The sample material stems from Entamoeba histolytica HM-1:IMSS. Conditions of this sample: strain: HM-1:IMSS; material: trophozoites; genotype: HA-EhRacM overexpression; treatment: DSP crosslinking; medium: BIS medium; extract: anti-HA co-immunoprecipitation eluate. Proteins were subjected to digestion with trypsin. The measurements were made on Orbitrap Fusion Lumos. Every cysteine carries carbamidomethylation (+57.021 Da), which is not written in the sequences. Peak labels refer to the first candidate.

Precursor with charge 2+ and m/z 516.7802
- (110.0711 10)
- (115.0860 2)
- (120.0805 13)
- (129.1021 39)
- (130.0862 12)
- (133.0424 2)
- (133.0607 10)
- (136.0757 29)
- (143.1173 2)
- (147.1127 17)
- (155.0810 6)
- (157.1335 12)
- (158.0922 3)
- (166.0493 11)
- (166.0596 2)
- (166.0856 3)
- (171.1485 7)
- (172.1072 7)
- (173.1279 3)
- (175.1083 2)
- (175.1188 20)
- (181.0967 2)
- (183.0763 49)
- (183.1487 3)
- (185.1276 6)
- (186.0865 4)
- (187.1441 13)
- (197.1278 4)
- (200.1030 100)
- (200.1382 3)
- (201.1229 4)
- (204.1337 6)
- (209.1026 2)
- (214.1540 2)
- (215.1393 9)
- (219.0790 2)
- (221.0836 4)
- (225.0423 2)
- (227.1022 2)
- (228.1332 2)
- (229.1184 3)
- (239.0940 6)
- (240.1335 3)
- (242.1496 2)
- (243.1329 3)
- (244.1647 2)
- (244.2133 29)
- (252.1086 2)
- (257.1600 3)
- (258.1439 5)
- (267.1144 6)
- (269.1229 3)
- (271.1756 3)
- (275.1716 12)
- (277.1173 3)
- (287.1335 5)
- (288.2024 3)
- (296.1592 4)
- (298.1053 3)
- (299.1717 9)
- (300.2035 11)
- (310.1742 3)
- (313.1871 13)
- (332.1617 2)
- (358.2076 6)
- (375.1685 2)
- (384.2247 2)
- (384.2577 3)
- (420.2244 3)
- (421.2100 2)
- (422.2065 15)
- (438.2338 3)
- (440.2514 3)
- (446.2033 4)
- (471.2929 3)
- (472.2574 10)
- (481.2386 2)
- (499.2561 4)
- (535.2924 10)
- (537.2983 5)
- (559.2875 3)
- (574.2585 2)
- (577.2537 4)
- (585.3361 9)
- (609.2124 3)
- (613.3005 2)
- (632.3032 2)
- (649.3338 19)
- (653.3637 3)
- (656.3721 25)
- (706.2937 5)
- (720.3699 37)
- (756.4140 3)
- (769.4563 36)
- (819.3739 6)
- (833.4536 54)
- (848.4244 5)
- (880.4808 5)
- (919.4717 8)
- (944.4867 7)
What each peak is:
- 147.1127: y1
- 204.1337: y2
- 275.1716: y3
- 422.2065: y4
- 535.2924: y5
- 649.3338: y6
- 720.3699: y7
- 833.4536: y8
- 200.1030: b2
- 313.1871: b3
- 384.2247: b4
- 129.1021: y1-H2O
- 130.0862: y1-NH3
- 257.1600: y3-H2O
- 258.1439: y3-NH3
- 358.2076: y4-CH4SO
- 471.2929: y5-CH4SO
- 585.3361: y6-CH4SO
- 632.3032: y6-NH3
- 656.3721: y7-CH4SO
- 769.4563: y8-CH4SO
- 944.4867: y9-NH3
- 183.0763: b2-NH3
- 296.1592: b3-NH3
- 481.2386: b5-NH3
- 172.1072: a2
- 157.1335: int LA-CO
- 158.0922: int AN-CO
- 185.1276: int LA
- 186.0865: int AN
- 200.1382: int NI-CO
- 214.1540: int QL-CO
- 219.0790: int M[Oxidation]A
- 228.1332: int NI
- 242.1496: int QL
- 299.1717: int LAN
- 332.1617: int IM[Oxidation]A
- 375.1685: int NIM[Oxidation]
- 446.2033: int ANIM[Oxidation]
Candidate: AQLANIM[Oxidation]AGK
How sure: 99%
Modified residues: oxidation on M7; Elemental formula: C43H77N13O14S; Intensity explained: 62%; Bond coverage: 8 of 9; From protein: T-complex protein 1 subunit gamma (EHI_158250, C4M2E4); Neutral mass: 1031.546 Da; Residues whose order the peaks leave open: A1-Q2